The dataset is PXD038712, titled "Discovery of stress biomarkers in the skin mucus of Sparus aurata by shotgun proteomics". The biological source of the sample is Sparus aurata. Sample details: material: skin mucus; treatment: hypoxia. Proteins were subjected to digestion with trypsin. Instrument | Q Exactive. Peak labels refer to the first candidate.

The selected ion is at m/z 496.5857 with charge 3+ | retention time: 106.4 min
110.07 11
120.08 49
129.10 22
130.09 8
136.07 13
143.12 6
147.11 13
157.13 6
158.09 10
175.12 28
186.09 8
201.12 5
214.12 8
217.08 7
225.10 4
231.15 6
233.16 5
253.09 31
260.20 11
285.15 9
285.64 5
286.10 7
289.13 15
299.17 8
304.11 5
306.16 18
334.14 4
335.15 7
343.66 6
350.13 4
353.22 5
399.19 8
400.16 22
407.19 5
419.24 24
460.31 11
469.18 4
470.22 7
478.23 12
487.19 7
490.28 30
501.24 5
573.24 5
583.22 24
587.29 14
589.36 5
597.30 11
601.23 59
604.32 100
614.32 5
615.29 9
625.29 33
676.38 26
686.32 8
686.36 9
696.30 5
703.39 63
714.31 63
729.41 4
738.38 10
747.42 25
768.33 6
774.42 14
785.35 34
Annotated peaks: [(175.12, "y1 +R"), (306.16, "y2 +M"), (419.24, "y3 +I"), (490.28, "y4 +A"), (604.32, "y5 +N"), (703.39, "y6 +V"), (774.42, "y7 +A"), (253.09, "b2 +DH"), (400.16, "b3 +F"), (487.19, "b4 +S"), (601.23, "b5 +N"), (714.31, "b6 +L"), (785.35, "b7 +A"), (158.09, "y1-NH3"), (289.13, "y2-NH3"), (587.29, "y5-NH3"), (686.36, "y6-NH3"), (469.18, "b4-H2O"), (583.22, "b5-H2O"), (696.30, "b6-H2O"), (768.33, "b7-NH3"), (225.10, "a2"), (573.24, "a5"), (686.32, "a6"), (186.09, "int. NA"), (214.12, "int. VN"), (285.15, "int. AVN"), (299.17, "int. NLA"), (110.07, "imm(H)"), (120.08, "imm(F)")]
Hits: {"DHFSNLAVNAIMR": "99%"}
Share of listed intensity explained: 68% | Cleavages seen: 11 of 12 | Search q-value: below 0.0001 | Source protein: T-complex protein 1 subunit beta (CCT2, A0A671W8P1) | Position in protein: 177-189 | Organism: Sparus aurata | Precursor neutral mass: 1486.735 Da | Order taken from the database: D1-H2
Probably co-isolated: KYDAFLASESLIK (3+, m/z 495.60): y1 147.11, y2 260.20, b3 407.19, y4 460.31, b4 478.23, b5 625.29, y6 676.38, b6 738.38, y7 747.42